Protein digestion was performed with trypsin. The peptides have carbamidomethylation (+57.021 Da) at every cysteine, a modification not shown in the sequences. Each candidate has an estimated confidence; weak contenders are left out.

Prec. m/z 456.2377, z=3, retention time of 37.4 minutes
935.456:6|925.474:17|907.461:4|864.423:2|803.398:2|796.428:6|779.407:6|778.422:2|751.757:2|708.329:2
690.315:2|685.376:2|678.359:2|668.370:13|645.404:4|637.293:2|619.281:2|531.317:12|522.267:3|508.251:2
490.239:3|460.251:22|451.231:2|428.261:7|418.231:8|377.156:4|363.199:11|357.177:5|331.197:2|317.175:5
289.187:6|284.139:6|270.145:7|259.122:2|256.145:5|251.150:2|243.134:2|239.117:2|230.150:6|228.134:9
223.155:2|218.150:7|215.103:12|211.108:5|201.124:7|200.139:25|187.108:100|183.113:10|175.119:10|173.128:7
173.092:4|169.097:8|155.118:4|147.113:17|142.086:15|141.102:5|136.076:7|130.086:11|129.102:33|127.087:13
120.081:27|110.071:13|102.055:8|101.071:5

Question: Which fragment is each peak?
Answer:
147.11 → y1 +K
218.15 → y2 +A
289.19 → y3 +A
418.23 → y4 +E
531.32 → y5 +L
668.37 → y6 +H
796.43 → y7 +Q
925.47 → y8 +E
215.10 → b2 +DV
129.10 → y1-H2O
130.09 → y1-NH3
200.14 → y2-H2O
201.12 → y2-NH3
778.42 → y7-H2O
779.41 → y7-NH3
907.46 → y8-H2O
187.11 → a2
223.16 → int. HL-CO
228.13 → int. NL
243.13 → int. LE
251.15 → int. HL
357.18 → int. NLE
451.23 → int. HLEA
508.25 → int. LEQH
101.07 → Q immonium
102.06 → E immonium
110.07 → H immonium

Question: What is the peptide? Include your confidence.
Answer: DVNLEQHLEAAK
Est. probability: 0.99
Likely also present: TKTPDKPYTIFAPSTR/4 at m/z 456.50, with y1 175.12, b2 230.15, b3 331.20, y3 363.20, y4 460.25, y6 678.36